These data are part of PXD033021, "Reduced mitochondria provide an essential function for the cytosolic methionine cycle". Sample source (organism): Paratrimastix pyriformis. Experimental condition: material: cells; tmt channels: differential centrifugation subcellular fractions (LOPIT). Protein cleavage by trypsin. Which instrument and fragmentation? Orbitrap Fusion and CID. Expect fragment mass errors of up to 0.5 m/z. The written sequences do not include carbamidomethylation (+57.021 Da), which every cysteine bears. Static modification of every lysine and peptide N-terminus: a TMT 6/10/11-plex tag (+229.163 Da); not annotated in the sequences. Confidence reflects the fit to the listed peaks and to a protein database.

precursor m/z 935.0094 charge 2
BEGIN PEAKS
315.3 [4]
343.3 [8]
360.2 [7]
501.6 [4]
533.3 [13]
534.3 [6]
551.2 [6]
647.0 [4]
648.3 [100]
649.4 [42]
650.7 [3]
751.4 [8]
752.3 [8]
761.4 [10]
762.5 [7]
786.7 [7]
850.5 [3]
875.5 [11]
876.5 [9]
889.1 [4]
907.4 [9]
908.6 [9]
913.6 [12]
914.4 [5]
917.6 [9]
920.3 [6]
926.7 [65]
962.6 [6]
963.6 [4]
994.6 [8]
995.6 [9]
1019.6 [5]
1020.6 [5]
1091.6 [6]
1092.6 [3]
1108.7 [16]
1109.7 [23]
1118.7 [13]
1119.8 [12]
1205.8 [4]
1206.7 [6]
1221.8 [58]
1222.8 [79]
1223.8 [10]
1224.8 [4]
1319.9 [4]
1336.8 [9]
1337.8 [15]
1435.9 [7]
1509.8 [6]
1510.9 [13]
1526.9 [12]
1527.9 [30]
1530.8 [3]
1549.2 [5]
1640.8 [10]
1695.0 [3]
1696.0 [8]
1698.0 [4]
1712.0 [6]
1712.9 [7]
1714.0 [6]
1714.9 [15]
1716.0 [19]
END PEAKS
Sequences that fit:
#1 LW[+3.9949]DINSGVSTQLFR - 90%
Modifications: oxidation to kynurenine on W2; Molecular formula: C81[13C]4H134N21[15N]O25; Theoretical neutral mass: 1867.9995 Da; Precursor mass error: +2.5 ppm; Source protein: Guanine nucleotide-binding protein (PAPYR_234, A0ABQ8UVT2); Protein positions: 95-108; Species: Paratrimastix pyriformis; Precursor neutral mass: 1868.004 Da; Stretches of unproven order: T10-F13
Identified fragments: 315.3 [a1], 343.3 [b1], 533.3 [b2], 534.3 [b2 13C], 648.3 [b3], 649.4 [b3 13C], 751.4 [y6], 761.4 [b4], 850.5 [y7], 875.5 [b5], 907.4 [y8], 962.6 [b6], 963.6 [b6 13C], 994.6 [y9], 1019.6 [b7], 1091.6 [y10-NH3], 1092.6 [y10-NH3 13C], 1108.7 [y10], 1118.7 [b8], 1205.8 [b9], 1221.8 [y11], 1336.8 [y12], 1509.8 [y13-NH3], 1526.9 [y13], 1530.8 [b12-NH3], 1695.0 [b13]